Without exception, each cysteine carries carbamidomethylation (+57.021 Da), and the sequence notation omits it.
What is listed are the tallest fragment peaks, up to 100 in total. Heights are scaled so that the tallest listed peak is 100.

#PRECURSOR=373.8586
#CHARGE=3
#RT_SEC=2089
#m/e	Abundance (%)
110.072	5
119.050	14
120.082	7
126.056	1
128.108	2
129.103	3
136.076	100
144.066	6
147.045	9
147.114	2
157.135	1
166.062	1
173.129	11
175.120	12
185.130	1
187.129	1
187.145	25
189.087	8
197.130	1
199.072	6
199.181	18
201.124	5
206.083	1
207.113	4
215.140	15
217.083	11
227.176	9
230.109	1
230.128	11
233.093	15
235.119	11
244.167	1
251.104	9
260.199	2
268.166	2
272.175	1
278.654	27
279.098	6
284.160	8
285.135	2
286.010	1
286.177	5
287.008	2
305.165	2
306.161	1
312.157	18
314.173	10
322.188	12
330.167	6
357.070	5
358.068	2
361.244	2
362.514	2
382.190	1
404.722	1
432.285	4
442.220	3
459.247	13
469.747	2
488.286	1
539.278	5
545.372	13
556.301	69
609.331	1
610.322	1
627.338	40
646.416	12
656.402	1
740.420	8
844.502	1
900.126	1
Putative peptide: YDTLAPHFR (prob. 0.99)
Formula: C52H74N14O14 | Theoretical neutral mass: 1118.5509 Da | Intensity explained: 73% | From protein: Alpha-sarcoglycan (SGCA, Q16586) | Protein's organism: Homo sapiens | Measured neutral mass: 1118.554 Da | Residues the ladder does not order: Y1-D2
Fragment ions: imm(H) (110.072); imm(F) (120.082); imm(Y) (136.076); int(LA-CO) (157.135); y1 (175.120); int(LA) (185.130); int(TL-CO) (187.145); int(DT-CO) (189.087); int(TL-H2O) (197.130); int(DT-H2O) (199.072); int(TL) (215.140); int(DT) (217.083); y3++ (230.128); int(PH) (235.119); a2 (251.104); int(TLA-H2O) (268.166); y4++ (278.654); b2 (279.098); int(HF) (285.135); int(TLA) (286.177); y2-NH3 (305.165); int(DTL-H2O) (312.157); y5++ (314.173); y2 (322.188); int(DTL) (330.167); int(PHF) (382.190); y3-NH3 (442.220); y3 (459.247); y8-H2O++ (469.747); y4-NH3 (539.278); y4 (556.301); y5 (627.338); y6 (740.420)

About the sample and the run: Origin (species): Homo sapiens. Fragmentation by HCD.